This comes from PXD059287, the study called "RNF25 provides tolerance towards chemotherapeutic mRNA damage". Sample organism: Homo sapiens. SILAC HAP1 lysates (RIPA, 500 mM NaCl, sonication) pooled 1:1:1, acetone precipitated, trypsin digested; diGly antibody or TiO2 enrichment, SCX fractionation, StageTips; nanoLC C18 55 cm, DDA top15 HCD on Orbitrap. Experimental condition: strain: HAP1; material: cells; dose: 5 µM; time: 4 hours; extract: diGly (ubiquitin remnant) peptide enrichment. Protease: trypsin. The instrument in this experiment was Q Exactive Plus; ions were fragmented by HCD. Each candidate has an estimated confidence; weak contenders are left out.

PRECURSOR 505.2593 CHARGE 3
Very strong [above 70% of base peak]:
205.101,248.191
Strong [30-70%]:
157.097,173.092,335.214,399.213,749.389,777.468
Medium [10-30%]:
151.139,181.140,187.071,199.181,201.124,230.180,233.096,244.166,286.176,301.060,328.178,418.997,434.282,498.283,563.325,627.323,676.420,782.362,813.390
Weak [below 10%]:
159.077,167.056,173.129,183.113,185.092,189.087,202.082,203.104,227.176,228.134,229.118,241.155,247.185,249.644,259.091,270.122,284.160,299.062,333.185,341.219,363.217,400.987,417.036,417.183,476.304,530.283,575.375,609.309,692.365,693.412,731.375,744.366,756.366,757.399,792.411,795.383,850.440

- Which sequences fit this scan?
  TALINSTGEEVAM[Oxidation]R[Label:13C(6)]
Match confidence: 0.99

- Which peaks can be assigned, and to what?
  173.092  b2+
181.140  y1+
249.644  y4++
286.176  b3+
328.178  y2+
335.214  y3-CH4SO+
341.219  internal LIN
399.213  y3+
434.282  y4-CH4SO+
498.283  y4+
563.325  y5-CH4SO+
609.309  y5-H2O+
627.323  y5+
692.365  y6-CH4SO+
749.389  y7-CH4SO+
756.366  y6+
795.383  y7-H2O+
813.390  y7+
850.440  y8-CH4SO+

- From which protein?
  Prelamin-A/C (LMNA, P02545), residues 528 to 541.

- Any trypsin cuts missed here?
  Missed sites: 0.

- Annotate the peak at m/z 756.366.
  The peak at m/z 756.366 is assigned to y6+, which represents the last 6 residues (EEVAMR), charge 1+.

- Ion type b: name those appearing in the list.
  b2 and b3.